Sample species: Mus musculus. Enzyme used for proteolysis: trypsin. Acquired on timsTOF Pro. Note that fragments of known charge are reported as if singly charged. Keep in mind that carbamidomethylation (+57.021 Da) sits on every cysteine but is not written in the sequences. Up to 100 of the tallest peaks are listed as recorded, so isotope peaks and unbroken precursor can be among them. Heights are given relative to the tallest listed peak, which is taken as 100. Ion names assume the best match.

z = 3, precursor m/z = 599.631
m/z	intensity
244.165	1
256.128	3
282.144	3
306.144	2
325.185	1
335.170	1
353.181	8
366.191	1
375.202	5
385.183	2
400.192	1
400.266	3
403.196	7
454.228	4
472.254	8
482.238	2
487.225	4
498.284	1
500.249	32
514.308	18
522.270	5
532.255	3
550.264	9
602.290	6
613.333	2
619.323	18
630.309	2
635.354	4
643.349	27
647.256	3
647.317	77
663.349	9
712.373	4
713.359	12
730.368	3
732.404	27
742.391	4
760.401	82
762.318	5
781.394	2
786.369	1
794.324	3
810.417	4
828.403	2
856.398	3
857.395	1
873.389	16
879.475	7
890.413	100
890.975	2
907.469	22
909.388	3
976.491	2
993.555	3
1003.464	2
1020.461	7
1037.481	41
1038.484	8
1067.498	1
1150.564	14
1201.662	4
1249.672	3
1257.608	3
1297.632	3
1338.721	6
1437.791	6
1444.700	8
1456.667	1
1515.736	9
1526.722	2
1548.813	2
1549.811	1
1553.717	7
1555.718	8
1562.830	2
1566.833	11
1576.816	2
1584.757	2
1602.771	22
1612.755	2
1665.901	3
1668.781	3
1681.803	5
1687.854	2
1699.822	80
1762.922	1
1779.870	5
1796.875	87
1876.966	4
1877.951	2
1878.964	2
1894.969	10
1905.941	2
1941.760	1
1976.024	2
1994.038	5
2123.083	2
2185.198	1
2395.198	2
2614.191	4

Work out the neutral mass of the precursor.
1795.871 Da. Working: subtract the proton mass 1.00728 from the m/z, then multiply by 3.

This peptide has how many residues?
Residues: 15.

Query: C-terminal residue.
K = lysine.

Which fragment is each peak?
* 244.17 = y2+ +PK
* 400.27 = y3+ +R
* 514.31 = y4+ +N
* 643.35 = y5+ +E
* 890.41 = y7+ +CS
* 1037.48 = y8+ +F
* 1150.56 = y9+ +L
* 1297.63 = y10+ +F
* 1444.70 = y11+ +F
* 1515.74 = y12+ +A
* 1602.77 = y13+ +S
* 1699.82 = y14+ +P
* 282.14 = b3+ +PPS
* 353.18 = b4+ +A
* 500.25 = b5+ +F
* 647.32 = b6+ +F
* 760.40 = b7+ +L
* 907.47 = b8+ +F
* 1067.50 = b9+ +C
* 1553.72 = b13+
* 712.37 = y6-H2O+
* 713.36 = y6-NH3+
* 873.39 = y7-NH3+
* 1020.46 = y8-NH3+
* 1584.76 = y13-H2O+
* 1681.80 = y14-H2O+
* 335.17 = b4-H2O+
* 482.24 = b5-H2O+
* 742.39 = b7-H2O+
* 325.19 = a4+
* 472.25 = a5+
* 619.32 = a6+
* 732.40 = a7+
* 879.48 = a8+
* 1796.88 = p+
* 256.13 = int PSA
* 306.14 = int SAF
* 400.19 = int ENR
* 403.20 = int PSAF
* 487.23 = int SENR
* 550.26 = int PSAFF
* 663.35 = int PSAFFL
* 1038.48 = y8+ isotope

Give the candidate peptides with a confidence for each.
PPSAFFLFCSENRPK
Estimated confidence: 99%

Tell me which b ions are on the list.
b3, b4, b5, b6, b7, b8, b9 and b13.